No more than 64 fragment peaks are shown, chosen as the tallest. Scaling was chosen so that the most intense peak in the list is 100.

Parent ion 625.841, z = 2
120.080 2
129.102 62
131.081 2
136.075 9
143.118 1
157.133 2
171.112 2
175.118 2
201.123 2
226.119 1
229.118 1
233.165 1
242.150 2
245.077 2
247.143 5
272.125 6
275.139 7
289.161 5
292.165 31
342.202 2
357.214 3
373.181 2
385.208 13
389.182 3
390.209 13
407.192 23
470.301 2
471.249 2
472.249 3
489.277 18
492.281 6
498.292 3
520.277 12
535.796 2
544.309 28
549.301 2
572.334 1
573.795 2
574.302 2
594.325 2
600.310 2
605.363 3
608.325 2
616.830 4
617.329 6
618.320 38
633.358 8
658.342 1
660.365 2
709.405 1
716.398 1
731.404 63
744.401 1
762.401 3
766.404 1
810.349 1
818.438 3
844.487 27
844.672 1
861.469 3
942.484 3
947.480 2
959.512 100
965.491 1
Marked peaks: 175.118 y1+; 289.161 y3+; 390.209 y4+; 489.277 y5+; 618.320 y6+; 731.404 y7+; 844.487 y8+; 959.512 y9+; 544.309 y10++; 292.165 b2+; 407.192 b3+; 520.277 b4+; 633.358 b5+; 762.401 b6+; 861.469 b7+; 373.181 y4-NH3+; 472.249 y5-NH3+; 600.310 y6-H2O+; 942.484 y9-NH3+; 535.796 y10-NH3++; 275.139 b2-NH3+; 389.182 b3-H2O+; 492.281 a4+; 605.363 a5+; 616.830 parent-H2O++; 617.329 parent-NH3++; 201.123 int(VT); 229.118 int(DI); 342.202 int(DIL); 357.214 int(KDI); 136.075 imm Y
Plausible peptides:
* YKDILEVTGGR (very high, 99%)
PTMs: none
Chemical formula: C55H91N15O18
Bond coverage: 9 of 10
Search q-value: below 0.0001
Stretches of unproven order: none

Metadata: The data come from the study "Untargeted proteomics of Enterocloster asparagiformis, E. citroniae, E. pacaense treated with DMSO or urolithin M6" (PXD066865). Anaerobic cultures treated 4 h with 50 µM urolithin M6 or DMSO; cells pelleted, PBS-washed, sonicated in Tris/NaCl lysis buffer with protease inhibitors; soluble proteins analysed by untargeted LC-MS/MS on an Orbitrap Fusion. Experimental condition: material: cell lysate; treatment: vehicle (DMSO); time: 4 h. Digestion enzyme: trypsin. Mass spectrometer used: Orbitrap Fusion.